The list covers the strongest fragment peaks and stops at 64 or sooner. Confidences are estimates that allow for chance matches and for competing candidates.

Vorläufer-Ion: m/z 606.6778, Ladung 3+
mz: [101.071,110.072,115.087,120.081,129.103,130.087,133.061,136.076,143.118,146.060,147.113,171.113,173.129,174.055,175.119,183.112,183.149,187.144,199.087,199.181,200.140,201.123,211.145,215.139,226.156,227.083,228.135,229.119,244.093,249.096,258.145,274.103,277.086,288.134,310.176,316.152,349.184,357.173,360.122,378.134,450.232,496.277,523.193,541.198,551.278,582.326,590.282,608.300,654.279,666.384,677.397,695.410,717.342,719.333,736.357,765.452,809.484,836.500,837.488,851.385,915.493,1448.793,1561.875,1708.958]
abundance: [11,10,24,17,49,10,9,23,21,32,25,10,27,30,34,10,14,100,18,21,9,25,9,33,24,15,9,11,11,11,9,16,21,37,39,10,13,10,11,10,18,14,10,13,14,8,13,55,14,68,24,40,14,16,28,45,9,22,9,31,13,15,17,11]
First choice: LPKPTGTPW[Trp->Kynurenin]AVGLSVYK
Reliability: highly likely
PTMs: oxidation to kynurenine on W9
Elemental formula: C86H136N20O23
Bond coverage: 7 of 16
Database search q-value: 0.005
Species: Bacillus subtilis
Observed mass: 1817.012 Da
Order taken from the database: L1-P2, K3-T7, P8-A10, G12-L13, S14-V15
Annotated peaks: 666.384 y6, 129.103 y1-H2O, 765.452 y7, 695.410 b7, 310.176 y2, 147.113 y1, 677.397 b7-H2O, 136.076 Imm-Y, 183.149 a2, 496.277 y4, 130.087 y1-NH3, 228.135 internal AVG, 258.145 internal GLS, 211.145 b2, 582.326 internal PKPTGT

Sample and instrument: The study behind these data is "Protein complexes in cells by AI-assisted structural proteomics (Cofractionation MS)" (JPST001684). The sample was taken from Bacillus subtilis subsp. subtilis str. 168. Sample conditions: strain: 168. enzyme=trypsin. Which instrument? Q Exactive.